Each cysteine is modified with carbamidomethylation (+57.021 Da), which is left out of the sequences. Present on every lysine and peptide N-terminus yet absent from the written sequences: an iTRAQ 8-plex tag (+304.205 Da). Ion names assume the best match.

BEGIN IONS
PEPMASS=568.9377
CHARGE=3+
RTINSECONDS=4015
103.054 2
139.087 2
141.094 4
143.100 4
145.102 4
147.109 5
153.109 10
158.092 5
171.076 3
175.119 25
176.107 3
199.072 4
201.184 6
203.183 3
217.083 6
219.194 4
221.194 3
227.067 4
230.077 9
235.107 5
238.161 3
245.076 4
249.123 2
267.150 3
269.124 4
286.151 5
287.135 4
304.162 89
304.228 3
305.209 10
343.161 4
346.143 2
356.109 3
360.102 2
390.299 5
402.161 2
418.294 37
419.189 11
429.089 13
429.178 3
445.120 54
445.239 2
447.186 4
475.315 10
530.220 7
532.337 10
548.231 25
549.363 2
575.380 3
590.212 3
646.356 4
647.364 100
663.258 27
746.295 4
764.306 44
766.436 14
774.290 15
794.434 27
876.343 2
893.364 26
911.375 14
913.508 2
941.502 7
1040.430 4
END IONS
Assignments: 175.119 = y1 +R | 304.162 = y2 +E | 419.189 = y3 +D | 548.231 = y4 +E | 663.258 = y5 +D | 764.306 = y6 +T | 911.375 = y7 +F | 418.294 = b1 +L | 475.315 = b2 +G | 532.337 = b3 +G | 647.364 = b4 +D | 794.434 = b5 +F | 941.502 = b6 +F | 158.092 = y1-NH3 | 286.151 = y2-H2O | 287.135 = y2-NH3 | 402.161 = y3-NH3 | 530.220 = y4-H2O | 746.295 = y6-H2O | 893.364 = y7-H2O | 447.186 = y7-H2O++ | 1040.430 = y8-H2O | 390.299 = a1 | 766.436 = a5 | 913.508 = a6 | 199.072 = internal TD-H2O | 217.083 = internal TD | 227.067 = internal DE-H2O | 230.077 = internal GGD | 245.076 = internal DE | 249.123 = internal FT | 360.102 = internal DED | 305.209 = cleaved tag
Hits:
* LGGDFFTDEDER, 99%
Elemental formula: C67[13C]7H109N18[15N]O27 | Error: -1.9 ppm | Share of listed intensity explained: 75% | Bonds covered: 11 of 11 | Source protein: cGMP-dependent 3',5'-cyclic phosphodiesterase (Pde2a, Q01062) | Residues: 341-352 | Residues the ladder does not order: none

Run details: Organism of origin: Rattus rattus. Recorded for this sample: material: INS-1E insulinoma cells; strain: INS-1E. Enzyme: trypsin. Data were collected with HCD fragmentation on LTQ Orbitrap Velos.